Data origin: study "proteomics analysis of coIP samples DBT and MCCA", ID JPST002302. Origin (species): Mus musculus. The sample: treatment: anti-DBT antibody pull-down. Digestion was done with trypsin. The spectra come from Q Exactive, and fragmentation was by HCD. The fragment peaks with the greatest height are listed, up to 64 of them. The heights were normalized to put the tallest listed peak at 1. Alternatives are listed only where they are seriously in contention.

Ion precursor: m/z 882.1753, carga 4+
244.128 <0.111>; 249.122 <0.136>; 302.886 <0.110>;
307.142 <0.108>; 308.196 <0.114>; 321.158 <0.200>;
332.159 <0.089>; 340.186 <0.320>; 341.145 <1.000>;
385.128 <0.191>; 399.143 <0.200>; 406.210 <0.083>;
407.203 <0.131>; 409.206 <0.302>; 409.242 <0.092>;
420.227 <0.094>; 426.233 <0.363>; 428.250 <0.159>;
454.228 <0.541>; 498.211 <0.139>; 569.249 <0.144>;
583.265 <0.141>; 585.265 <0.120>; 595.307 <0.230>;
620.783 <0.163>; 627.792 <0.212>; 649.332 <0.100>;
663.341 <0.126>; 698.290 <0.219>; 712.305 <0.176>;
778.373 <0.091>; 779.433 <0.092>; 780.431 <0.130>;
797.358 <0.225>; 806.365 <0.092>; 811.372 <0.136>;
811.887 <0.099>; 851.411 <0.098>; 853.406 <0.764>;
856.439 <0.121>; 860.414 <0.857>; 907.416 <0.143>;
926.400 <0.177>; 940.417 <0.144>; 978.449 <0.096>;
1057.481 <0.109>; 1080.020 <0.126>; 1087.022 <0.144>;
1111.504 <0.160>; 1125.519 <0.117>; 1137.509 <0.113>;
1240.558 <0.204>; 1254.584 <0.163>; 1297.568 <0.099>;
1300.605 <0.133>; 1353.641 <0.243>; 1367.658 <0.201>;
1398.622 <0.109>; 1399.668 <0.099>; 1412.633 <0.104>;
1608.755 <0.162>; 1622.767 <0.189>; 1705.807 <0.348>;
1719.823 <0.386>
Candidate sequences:
- SHC[Carbamidomethyl]IAEVEKDAIPENLPPLTADFAEDKDVC[Propionamide]K | 0.75
- something else | 0.25
Peak annotations: 321.158: y2, 420.227: y3, 663.341: y5, 778.373: y6, 907.416: y7, 978.449: y8, 1125.519: y9, 1412.633: y12, 1622.767: y14, 811.887: y14^2+, 1719.823: y15, 860.414: y15^2+, 1087.022: y19^2+, 385.128: b3, 498.211: b4, 569.249: b5, 698.290: b6, 797.358: b7, 926.400: b8, 585.265: b10^2+, 1240.558: b11, 620.783: b11^2+, 1353.641: b12, 851.411: y15-H2O^2+, 308.196: int. LPP, 340.186: int. IPE, 341.145: int. PEN, 409.242: int. PPLT, 428.250: int. KDAI, 454.228: int. IPEN, 595.307: int. PPLTAD